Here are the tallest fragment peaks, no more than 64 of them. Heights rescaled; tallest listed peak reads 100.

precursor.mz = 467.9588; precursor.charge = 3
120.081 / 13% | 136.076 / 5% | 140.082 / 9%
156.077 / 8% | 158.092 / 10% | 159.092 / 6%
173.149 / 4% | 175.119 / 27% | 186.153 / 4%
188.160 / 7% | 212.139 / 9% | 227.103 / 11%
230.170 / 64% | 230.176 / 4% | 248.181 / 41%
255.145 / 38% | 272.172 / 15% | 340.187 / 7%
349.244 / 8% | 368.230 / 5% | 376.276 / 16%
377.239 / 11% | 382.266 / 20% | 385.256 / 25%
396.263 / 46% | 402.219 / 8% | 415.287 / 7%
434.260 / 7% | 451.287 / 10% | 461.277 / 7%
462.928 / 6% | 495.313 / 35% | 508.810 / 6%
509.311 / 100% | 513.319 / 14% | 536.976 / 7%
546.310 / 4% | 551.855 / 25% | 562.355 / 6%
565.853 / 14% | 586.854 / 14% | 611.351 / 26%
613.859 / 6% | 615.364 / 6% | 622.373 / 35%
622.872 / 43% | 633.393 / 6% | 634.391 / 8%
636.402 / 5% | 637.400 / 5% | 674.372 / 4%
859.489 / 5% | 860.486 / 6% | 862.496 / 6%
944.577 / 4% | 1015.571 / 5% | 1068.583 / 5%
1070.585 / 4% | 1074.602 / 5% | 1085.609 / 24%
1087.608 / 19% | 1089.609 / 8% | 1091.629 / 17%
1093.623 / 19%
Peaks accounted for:
| m/z | ion |
|---|---|
| 175.119 | y1 +R |
| 272.172 | y2 +P |
| 385.256 | y3 +L |
| 611.351 | y5 +PE |
| 513.319 | y7++ +GK(+229.16) |
| 377.239 | b1 +(+229.16)-F |
| 434.260 | b2 +G |
| 396.263 | b3++ +K(+229.16) |
| 509.311 | b5++ +PE |
| 565.853 | b6++ +L |
| 158.092 | y1-NH3 |
| 255.145 | y2-NH3 |
| 368.230 | y3-NH3 |
| 349.244 | a1 |
| 340.187 | PEL internal |
| 120.081 | immonium F |
| 230.170 | intact tag |
Proposed peptides:
* (+229.16)-FGK(+229.16)PELPR (confidence 99%)
Molecular formula: C60[13C]8H110N14[15N]2O15
Mass error: +0.0 ppm
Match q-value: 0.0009
From protein: Cyclin-G-associated kinase (Gak, P97874)
Protein positions: 747-754
Residues the ladder does not order: P4-E5

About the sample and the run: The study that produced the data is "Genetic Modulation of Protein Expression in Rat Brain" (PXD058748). Source species: Rattus norvegicus. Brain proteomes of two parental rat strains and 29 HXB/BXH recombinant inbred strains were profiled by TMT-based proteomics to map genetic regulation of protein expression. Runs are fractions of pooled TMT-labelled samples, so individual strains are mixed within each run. Digestion protease: trypsin. Acquisition details: instrument Orbitrap Fusion, fragmentation HCD.